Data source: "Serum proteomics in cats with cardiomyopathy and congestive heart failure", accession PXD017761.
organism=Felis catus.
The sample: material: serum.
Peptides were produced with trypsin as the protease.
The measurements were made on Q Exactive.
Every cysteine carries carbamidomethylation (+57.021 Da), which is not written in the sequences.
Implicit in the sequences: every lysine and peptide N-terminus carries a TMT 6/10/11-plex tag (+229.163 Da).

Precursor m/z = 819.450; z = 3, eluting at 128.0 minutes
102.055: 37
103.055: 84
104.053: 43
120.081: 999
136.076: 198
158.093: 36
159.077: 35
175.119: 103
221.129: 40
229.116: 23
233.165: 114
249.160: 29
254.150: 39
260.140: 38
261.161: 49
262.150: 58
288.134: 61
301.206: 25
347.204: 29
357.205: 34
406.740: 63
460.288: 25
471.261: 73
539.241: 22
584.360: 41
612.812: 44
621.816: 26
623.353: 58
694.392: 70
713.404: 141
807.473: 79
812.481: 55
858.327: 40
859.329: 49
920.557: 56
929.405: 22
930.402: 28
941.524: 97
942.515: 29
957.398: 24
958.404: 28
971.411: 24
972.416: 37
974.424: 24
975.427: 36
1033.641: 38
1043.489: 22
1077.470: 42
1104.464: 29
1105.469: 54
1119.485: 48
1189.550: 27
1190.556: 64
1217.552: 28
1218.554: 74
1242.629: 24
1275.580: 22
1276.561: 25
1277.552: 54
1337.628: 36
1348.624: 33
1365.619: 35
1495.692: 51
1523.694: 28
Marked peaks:
m/z 102.055: Imm-E
m/z 104.053: Imm-M
m/z 136.076: Imm-Y
m/z 158.093: y1-NH3+
m/z 175.119: y1+
m/z 301.206: b1+
m/z 347.204: y3+
m/z 460.288: y4+
m/z 584.360: b4+
m/z 623.353: y5+
m/z 694.392: y6+
m/z 713.404: b5+
m/z 807.473: y7+
m/z 920.557: y8+
m/z 1033.641: y9+
m/z 1242.629: b10-H2O+
Peptide: APSVEVEMTSYLLLAYLTAR
Est. probability: 0.99
Close rivals: none in contention
Formula: C109[13C]4H183N24[15N]O33S
Monoisotopic mass: 2455.3235 Da
Backbone bonds with an ion: 11 of 19
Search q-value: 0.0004
Source protein: Pregnancy zone protein-like (PZP, A0ABI7YCX2)
Organism: Felis catus
Residues the ladder does not order: P2-V4, V6-Y11, T18-A19